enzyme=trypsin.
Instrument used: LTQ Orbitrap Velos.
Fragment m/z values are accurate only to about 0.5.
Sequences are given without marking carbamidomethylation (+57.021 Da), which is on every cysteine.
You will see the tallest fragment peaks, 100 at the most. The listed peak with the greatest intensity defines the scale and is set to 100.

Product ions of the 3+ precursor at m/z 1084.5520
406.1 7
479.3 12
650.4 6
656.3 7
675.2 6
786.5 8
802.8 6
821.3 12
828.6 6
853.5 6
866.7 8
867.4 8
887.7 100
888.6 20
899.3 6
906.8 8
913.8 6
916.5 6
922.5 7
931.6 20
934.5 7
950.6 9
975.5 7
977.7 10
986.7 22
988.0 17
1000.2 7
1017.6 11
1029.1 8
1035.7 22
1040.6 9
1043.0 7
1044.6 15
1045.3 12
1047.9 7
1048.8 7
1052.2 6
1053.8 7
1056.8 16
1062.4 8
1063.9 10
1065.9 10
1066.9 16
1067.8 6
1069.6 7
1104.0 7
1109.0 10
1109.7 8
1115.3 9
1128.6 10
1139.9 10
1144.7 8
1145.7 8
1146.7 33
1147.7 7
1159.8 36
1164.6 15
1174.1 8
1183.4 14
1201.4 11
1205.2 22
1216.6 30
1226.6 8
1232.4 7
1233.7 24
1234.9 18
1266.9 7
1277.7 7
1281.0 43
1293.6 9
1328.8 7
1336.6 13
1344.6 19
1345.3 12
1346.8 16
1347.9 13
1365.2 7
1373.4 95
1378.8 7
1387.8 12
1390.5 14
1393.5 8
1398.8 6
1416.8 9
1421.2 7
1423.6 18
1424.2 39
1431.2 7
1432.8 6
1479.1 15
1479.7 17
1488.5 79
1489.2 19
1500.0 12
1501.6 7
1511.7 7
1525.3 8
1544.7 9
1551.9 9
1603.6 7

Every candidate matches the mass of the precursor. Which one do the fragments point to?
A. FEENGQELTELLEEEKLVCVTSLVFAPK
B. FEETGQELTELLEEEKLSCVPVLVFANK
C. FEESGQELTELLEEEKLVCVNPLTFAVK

(B)

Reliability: confident, 99%
Explained peaks: 479.3 [y4] | 887.7 [y8] | 986.7 [y9] | 1146.7 [y10] | 1233.7 [y11] | 1346.8 [y12] | 802.8 [y14^2+] | 931.6 [y16^2+] | 988.0 [y17^2+] | 1159.8 [y20^2+] | 1216.6 [y21^2+] | 1281.0 [y22^2+] | 1373.4 [y24^2+] | 1424.2 [y25^2+] | 1488.5 [y26^2+] | 406.1 [b3] | 934.5 [b8] | 1164.6 [b10] | 1277.7 [b11] | 1053.8 [b18^2+] | 1183.4 [b20^2+] | 916.5 [b8-H2O] | 1017.6 [b9-H2O] | 1044.6 [y18^2+ or b18-H2O^2+] | 888.6 [y8 isotope] | 1234.9 [y11 isotope] | 1347.9 [y12 isotope]